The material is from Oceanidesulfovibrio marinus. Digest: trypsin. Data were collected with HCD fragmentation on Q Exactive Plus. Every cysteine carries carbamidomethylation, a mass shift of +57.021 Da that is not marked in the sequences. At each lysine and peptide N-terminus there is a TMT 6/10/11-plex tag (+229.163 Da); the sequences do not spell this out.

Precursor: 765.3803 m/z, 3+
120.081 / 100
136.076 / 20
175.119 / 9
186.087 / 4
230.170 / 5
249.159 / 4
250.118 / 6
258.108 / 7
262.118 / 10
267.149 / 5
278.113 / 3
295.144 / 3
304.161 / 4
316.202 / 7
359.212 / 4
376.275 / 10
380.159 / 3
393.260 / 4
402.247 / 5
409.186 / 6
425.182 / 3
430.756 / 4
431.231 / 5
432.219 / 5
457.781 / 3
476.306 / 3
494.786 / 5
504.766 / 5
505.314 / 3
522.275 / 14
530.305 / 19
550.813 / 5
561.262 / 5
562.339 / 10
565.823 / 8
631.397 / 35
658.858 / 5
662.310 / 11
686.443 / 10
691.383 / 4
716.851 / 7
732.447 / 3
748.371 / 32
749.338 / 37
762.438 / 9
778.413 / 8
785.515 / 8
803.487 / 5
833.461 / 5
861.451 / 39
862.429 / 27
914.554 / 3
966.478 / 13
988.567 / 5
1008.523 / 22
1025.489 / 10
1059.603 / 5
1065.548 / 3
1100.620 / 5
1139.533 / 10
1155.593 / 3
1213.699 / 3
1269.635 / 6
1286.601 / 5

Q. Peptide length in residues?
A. It has 16 residues.

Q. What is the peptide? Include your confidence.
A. EYPEIFFNYLSTEQER
Confidence in the match: 99%

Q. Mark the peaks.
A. 120.081 imm. F | 136.076 imm. Y | 175.119 y1 | 230.170 whole tag | 250.118 internal-NY-CO | 258.108 internal-EQ | 262.118 internal-FN | 267.149 internal-FF-CO | 278.113 internal-NY | 295.144 internal-FF | 304.161 y2 | 359.212 b1 | 409.186 internal-FFN | 425.182 internal-FNY | 432.219 y3 | 522.275 b2 | 561.262 y4 | 662.310 y5 | 748.371 b4 | 749.338 y6 | 833.461 a5 | 861.451 b5 | 862.429 y7 | 1008.523 b6 | 1025.489 y8 | 1139.533 y9 | 1155.593 b7 | 1269.635 b8 | 1286.601 y10

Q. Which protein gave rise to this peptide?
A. Choline dehydrogenase (betA, A0ABX6NM91), residues 403 to 418.

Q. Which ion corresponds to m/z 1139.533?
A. Assignment for m/z 1139.533: y9, i.e. the last 9 residues (NYLSTEQER), charge 1+.

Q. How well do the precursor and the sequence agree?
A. Theoretical m/z 765.3775; mass error +3.7 ppm.

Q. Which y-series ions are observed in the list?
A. y1, y2, y3, y4, y5, y6, y7, y8, y9 and y10.